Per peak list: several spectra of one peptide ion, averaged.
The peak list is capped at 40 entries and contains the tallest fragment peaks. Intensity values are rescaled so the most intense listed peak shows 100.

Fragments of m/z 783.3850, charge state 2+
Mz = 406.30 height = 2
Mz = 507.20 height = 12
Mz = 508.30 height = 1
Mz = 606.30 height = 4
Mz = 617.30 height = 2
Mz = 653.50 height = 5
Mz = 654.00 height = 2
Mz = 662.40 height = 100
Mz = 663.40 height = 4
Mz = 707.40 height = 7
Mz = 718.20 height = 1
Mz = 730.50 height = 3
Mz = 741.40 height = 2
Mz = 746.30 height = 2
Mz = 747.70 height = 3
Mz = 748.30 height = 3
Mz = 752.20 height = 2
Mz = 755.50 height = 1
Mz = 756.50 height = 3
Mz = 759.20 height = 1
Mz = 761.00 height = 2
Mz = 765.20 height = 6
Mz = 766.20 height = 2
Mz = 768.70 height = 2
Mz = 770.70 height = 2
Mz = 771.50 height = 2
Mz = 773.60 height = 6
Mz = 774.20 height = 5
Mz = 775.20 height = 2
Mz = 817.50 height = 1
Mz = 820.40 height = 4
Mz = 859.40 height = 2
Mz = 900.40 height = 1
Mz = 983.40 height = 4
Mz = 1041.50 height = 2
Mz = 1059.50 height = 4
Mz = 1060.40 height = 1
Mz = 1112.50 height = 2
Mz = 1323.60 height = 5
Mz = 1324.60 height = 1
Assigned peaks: y3+ +AC(cam)R at 406.30; y4+ +T at 507.20; y5+ +V at 606.30; y6+ +T at 707.40; y7+ +L at 820.40; y8+ +Y at 983.40; y11+ +PNE at 1323.60; y11++ at 662.40; b6+ at 746.30; b7+ +L at 859.40; b9+ +TV at 1059.50; b9-H2O+ at 1041.50; y4+ isotope at 508.30; b9+ isotope at 1060.40; y11+ isotope at 1324.60
Rank 1: LEPNEYLTVTAC(cam)R (prob. 99%)
Mods: carbamidomethylation on C12 | Molecular formula: C67H108N18O23S | Theoretical neutral mass: 1564.7555 Da | Taxon: Schizosaccharomyces pombe | Stretches of unproven order: L1-E2, P3-E5, A11-R13

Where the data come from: The sample was obtained from Schizosaccharomyces pombe. Peptides were fragmented with CID. Low-resolution MS/MS; allow 0.5 m/z on fragment masses.